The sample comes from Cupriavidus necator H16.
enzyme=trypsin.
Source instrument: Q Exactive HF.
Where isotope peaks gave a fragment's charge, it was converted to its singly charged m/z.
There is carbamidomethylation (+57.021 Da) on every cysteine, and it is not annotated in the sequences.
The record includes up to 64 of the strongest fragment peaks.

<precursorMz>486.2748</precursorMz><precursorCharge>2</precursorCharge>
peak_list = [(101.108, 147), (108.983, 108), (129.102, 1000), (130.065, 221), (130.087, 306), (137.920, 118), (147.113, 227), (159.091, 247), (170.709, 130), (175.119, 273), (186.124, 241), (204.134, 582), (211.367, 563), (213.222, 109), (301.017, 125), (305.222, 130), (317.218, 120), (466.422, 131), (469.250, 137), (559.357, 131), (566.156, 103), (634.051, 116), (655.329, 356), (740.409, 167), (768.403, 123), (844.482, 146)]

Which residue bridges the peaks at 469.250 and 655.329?
The gap is 186.079, which matches tryptophan (W), residue mass 186.079.

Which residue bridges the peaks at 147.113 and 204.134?
The difference is 57.021, which corresponds to glycine (G), residue mass 57.021.

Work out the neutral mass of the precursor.
The neutral mass is 970.535 Da, from (m/z − 1.00728) × 2.

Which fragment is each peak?
147.113: y1 | 204.134: y2 | 317.218: y3 | 469.250: b5 | 655.329: b6 | 129.102: y1-H2O | 130.087: y1-NH3 | 186.124: y2-H2O | 740.409: y7-H2O | 101.108: immonium K | 159.091: immonium W

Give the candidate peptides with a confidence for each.
GRAPSWLGK
Match confidence: confident
Alternatives: none close

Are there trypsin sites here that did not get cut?
The number of missed sites is 1: after R2.

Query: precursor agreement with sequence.
Calculated m/z 486.2747 implies an error of +0.2 ppm.